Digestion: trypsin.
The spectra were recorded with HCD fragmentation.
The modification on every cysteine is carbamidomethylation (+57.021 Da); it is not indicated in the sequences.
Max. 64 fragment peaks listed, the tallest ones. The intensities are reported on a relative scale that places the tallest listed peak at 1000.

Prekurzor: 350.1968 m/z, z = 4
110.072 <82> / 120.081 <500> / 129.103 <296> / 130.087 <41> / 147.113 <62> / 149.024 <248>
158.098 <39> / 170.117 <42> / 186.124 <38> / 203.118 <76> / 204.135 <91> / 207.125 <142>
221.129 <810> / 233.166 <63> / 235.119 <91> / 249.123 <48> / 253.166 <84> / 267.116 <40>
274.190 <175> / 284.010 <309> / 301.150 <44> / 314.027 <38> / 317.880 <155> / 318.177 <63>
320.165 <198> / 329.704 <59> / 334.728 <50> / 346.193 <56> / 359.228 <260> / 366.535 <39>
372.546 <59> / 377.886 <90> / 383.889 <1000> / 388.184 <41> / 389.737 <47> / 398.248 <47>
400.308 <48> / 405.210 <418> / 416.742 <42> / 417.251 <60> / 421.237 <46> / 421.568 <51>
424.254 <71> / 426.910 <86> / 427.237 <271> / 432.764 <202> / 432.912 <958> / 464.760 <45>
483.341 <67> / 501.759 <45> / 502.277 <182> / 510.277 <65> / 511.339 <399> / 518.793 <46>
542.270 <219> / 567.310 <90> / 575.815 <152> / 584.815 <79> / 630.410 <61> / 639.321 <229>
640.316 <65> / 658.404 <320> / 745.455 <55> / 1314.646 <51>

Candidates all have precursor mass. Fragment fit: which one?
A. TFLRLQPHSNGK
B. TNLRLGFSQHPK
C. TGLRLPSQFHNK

Best fit: A

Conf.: 99%
Fragment annotation: 383.889 is y10^3+; 432.912 is y11^3+; 221.129 is a2; 120.081 is imm F; 405.210 is y4; 511.339 is int. LRLQ; 129.103 is y1-H2O; 639.321 is y6; 542.270 is y5; 320.165 is y6^2+; 207.125 is int. PH-CO; 235.119 is int. PH; 204.135 is y2; 110.072 is imm H; 510.277 is y9-NH3^2+; 318.177 is y3; 147.113 is y1; 346.193 is y9^3+; 249.123 is b2; 518.793 is y9^2+; 301.150 is y3-NH3; 388.184 is y4-NH3; 130.087 is y1-NH3; 186.124 is y2-H2O